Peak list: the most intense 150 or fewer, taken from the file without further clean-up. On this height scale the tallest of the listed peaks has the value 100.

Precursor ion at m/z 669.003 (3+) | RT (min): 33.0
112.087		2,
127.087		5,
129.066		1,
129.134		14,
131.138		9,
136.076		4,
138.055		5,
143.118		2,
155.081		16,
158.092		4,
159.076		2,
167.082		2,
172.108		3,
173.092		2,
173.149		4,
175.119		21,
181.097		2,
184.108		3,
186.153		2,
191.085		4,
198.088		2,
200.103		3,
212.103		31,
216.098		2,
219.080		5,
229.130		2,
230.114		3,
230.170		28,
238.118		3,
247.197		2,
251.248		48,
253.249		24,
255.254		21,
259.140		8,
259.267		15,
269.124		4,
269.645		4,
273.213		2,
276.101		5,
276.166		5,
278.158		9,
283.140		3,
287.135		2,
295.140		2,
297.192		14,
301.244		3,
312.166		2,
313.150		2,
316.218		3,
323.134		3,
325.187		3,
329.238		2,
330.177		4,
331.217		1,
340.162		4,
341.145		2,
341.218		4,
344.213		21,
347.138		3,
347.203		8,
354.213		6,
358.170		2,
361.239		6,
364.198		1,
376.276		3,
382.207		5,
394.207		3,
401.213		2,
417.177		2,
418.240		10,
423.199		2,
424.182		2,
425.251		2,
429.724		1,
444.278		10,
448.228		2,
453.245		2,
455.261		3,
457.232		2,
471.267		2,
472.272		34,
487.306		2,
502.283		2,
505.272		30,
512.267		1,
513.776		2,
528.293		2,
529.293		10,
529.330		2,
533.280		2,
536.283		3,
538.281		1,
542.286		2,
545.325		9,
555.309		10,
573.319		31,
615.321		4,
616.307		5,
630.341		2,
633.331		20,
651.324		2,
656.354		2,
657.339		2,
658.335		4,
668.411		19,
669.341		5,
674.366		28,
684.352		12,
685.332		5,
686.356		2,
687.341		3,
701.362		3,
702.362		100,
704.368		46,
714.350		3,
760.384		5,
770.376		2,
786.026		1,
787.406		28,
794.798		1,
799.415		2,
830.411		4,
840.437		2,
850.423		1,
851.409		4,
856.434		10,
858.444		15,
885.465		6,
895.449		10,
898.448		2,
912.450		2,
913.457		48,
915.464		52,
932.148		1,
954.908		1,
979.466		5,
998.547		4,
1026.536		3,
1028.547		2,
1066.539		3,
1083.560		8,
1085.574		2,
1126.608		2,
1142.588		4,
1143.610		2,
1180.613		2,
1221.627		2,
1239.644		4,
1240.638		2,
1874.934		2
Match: [TMT6plex]-NQTEPGGLGAM[Oxidation]AQSAATR
Certainty: very strong, 99%
Modified residues: a TMT 6/10/11-plex tag on the N-terminus and oxidation on M11
Formula: C78[13C]4H138N25[15N]O30S
Explained intensity: 71%
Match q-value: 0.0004
Protein: SMP domain-containing protein (KIW84_061671, A0A9D4W4V1)
Protein positions: 72-89
Observed mass: 2003.987 Da
Fragment ions: y1 (175.12) | y2 (276.17) | y3 (347.20) | y4 (418.24) | y5 (505.27) | y6 (633.33) | y7 (704.37) | y8 (851.41) | y10 (979.47) | b1 (344.21) | b2 (472.27) | b3 (573.32) | b4 (702.36) | b5 (799.42) | b6 (856.43) | b7 (913.46) | b8 (1026.54) | b9 (1083.56) | y1-NH3 (158.09) | y2-NH3 (259.14) | y3-NH3 (330.18) | y4-NH3 (401.21) | y6-H2O (615.32) | y6-NH3 (616.31) | y7-H2O (686.36) | y7-NH3 (687.34) | y8-CH4SO (787.41) | y9-CH4SO (858.44) | y10-CH4SO (915.46) | y11-CH4SO (1028.55) | y12-CH4SO (1085.57) | y13-CH4SO (1142.59) | y14-CH4SO (1239.64) | b3-H2O (555.31) | b4-H2O (684.35) | b4-NH3 (685.33) | b7-H2O (895.45) | b9-NH3 (1066.54) | a1 (316.22) | a2 (444.28) | a3 (545.33) | a4 (674.37) | a7 (885.47) | a8 (998.55) | int(PG-CO) (127.09) | int(GA) (129.07) | int(PG) (155.08) | int(SA) (159.08) | int(AQ-CO) (172.11) | int(AT) (173.09) | int(AM[Oxidation]-CO) (191.09) | int(QS-H2O) (198.09) | int(AQ) (200.10) | int(PGG) (212.10) | int(QS) (216.10) | int(AM[Oxidation]) (219.08) | int(QT) (230.11) | int(AQS-H2O) (269.12) | int(GAM[Oxidation]) (276.10) | int(AQS) (287.14) | int(PGGL) (325.19) | int(EPGG) (341.15) | int(M[Oxidation]AQ) (347.14) | int(AQSA) (358.17) | int(PGGLG) (382.21) | int(PGGLGA) (453.25) | immonium R-NH3 (112.09) | intact tag (230.17) | tag reporter (129.13) | tag reporter (131.14) | y14-CH4SO 13C (1240.64)

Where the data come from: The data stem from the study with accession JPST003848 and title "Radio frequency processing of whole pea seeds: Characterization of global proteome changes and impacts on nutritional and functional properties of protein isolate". Organism(s): Lathyrus oleraceus subsp. oleraceus. Sample details: material: seed protein isolate. Proteolysis: trypsin. Which instrument? Q Exactive.